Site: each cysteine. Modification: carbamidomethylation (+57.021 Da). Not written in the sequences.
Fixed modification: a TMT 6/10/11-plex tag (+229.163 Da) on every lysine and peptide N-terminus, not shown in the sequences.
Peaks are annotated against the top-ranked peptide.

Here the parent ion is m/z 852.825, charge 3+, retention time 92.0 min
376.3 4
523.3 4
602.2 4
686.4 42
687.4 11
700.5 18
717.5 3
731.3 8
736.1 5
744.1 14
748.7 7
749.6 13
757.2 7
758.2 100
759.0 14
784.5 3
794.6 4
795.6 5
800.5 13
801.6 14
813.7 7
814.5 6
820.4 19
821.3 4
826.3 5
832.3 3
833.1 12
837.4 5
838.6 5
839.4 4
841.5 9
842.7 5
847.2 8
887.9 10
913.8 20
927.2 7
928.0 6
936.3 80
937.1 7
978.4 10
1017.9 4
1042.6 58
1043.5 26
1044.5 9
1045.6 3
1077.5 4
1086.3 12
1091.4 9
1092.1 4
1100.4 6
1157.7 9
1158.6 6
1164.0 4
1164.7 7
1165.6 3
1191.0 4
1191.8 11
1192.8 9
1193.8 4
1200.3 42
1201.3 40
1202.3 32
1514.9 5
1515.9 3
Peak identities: 376.3 is y1; 523.3 is y2; 686.4 is y3; 801.6 is y4; 1042.6 is y7; 700.5 is y8++; 757.2 is y9++; 813.7 is y10++; 913.8 is y12++; 978.4 is y13++; 1086.3 is y15++; 602.2 is b3; 731.3 is b4; 1157.7 is b8; 1514.9 is b9; 758.2 is b9++; 936.3 is b13++; 1091.4 is b15++; 784.5 is y4-NH3; 687.4 is y3 M+1; 1043.5 is y7 M+1; 1158.6 is b8 M+1; 1515.9 is b9 M+1
Matches:
1. RSEELSLLKPSGDYFK	firm, 99%
Modifications: only the fixed ones; Formula: C108[13C]12H193N24[15N]3O33; Calculated mass: 2555.4568 Da; Matched intensity: 55%; Cleavages seen: 11 of 15; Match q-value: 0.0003; Protein match: Fermitin family homolog 1 (FERMT1, Q9BQL6); Measured neutral mass: 2555.453 Da; Order not shown by the fragments: S2-E3, L5-S6, P10-G12

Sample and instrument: The biological source of the sample is Homo sapiens. The sample: fraction: 18. Protease for the digest: trypsin. These are CID spectra acquired on Orbitrap Fusion Lumos. MS2 resolution: low (0.5 m/z tolerance).